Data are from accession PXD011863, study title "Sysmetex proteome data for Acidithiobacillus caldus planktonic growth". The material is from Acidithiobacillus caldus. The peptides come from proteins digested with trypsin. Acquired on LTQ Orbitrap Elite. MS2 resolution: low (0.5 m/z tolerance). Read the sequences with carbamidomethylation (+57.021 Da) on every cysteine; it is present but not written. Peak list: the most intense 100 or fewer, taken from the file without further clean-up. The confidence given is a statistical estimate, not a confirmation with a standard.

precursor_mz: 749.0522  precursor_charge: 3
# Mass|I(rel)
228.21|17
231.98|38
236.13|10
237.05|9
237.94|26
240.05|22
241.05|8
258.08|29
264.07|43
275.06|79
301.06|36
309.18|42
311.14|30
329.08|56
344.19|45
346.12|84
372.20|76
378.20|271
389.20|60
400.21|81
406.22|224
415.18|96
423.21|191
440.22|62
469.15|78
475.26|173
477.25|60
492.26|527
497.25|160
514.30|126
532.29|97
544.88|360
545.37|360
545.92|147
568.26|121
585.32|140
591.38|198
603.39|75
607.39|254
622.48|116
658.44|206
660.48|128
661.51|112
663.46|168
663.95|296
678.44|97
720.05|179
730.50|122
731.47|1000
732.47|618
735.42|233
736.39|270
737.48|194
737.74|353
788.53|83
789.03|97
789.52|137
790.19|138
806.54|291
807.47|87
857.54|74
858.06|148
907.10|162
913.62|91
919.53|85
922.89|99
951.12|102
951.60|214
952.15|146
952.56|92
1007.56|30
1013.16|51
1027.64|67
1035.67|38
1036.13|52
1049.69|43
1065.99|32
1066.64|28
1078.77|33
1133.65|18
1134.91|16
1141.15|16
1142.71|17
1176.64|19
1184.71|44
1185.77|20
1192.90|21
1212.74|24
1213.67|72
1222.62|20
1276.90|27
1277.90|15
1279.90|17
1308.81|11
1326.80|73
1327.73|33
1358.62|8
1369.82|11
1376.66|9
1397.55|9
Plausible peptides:
  VADQ[+0.9840]ISDAILDAILAQDPYGR (prob. 90%)
Chemical formula: C98H157N25O35 | Calculated monoisotopic mass: 2244.1274 Da | Precursor mass error: +3.3 ppm | Backbone bonds with an ion: 12 of 20 | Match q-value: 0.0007 | Neutral mass: 2244.135 Da | Stretches of unproven order: V1-Q4, I5-D7, A8-L10, P18-Y19
Peak annotations: a3 258.08, y3-NH3 378.20, b4 415.18, y4-NH3 475.26, y4 492.26, b10 2+ 514.30, y5 607.39, b13 2+ 663.95, b7 730.50, y6 735.42, y7-H2O 788.53, y7-NH3 789.52, y7 806.54, y7 M+1 807.47, y17-H2O 2+ 907.10, y8 919.53, b19 2+ 1007.56, b10 1027.64, b20 2+ 1036.13, b11 1142.71, b12 1213.67, b13 1326.80, b13 M+1 1327.73